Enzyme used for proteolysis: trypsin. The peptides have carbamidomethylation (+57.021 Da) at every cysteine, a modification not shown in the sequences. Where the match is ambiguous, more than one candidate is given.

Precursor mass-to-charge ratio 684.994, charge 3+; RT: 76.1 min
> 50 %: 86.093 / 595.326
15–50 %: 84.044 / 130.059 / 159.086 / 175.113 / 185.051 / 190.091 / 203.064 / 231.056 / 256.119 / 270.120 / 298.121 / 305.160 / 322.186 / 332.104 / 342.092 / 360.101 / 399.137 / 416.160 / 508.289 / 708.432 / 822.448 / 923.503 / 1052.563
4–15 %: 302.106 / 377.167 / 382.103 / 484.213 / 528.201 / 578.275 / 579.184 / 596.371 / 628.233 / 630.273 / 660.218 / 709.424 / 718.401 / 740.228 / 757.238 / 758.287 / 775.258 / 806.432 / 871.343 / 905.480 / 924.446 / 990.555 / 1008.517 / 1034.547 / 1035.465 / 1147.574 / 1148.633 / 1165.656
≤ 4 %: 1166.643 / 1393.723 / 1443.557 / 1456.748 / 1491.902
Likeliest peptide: DDEWNDIIETNLSSVFR - firm
PTMs: none | Matched intensity: 54% | Cleavages seen: 12 of 16
Peak annotations: 84.044 imm E-H2O, 175.113 y1, 203.064 a2, 231.056 b2, 305.160 y2-NH3, 322.186 y2, 332.104 a3, 342.092 b3-H2O, 360.101 b3, 416.160 int(WND), 508.289 y4, 578.275 y5-NH3, 595.326 y5, 660.218 b5, 757.238 b6-H2O, 775.258 b6, 822.448 y7, 871.343 b7-NH3, 905.480 y8-H2O, 923.503 y8, 1034.547 y9-H2O, 1052.563 y9, 1147.574 y10-H2O, 1148.633 y10-NH3, 1165.656 y10, 1166.643 y10 M+1, 1393.723 y12